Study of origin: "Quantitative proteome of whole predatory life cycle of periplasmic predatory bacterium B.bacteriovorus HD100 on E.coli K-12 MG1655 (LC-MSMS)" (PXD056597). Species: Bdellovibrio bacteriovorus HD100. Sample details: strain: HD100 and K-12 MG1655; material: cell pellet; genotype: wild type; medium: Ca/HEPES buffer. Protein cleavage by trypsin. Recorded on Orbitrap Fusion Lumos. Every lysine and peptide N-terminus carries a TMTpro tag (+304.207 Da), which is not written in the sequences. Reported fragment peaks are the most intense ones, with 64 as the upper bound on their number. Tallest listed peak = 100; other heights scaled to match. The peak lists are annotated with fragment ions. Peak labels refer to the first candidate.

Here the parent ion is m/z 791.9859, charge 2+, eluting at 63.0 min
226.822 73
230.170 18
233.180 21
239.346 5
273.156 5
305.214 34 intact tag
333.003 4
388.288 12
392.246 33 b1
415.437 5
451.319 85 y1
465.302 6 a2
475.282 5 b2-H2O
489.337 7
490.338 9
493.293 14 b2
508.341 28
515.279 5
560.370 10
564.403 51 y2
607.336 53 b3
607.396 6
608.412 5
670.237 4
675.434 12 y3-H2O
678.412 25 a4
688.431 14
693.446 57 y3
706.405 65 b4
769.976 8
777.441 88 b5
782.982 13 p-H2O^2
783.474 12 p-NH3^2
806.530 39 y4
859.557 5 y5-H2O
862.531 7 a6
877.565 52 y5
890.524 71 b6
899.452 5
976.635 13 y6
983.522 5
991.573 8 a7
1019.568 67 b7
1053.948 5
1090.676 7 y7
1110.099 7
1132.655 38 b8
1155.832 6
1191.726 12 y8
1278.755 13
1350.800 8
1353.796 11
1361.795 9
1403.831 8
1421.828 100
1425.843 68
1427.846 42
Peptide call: STNVAIEIK
Conf.: 99%
Modified residues: only the fixed ones
Calculated mass: 1581.9587 Da
Share of listed intensity explained: 62%
Bonds covered: 8 of 8
Taxon: Bdellovibrio bacteriovorus
Residues the ladder does not order: none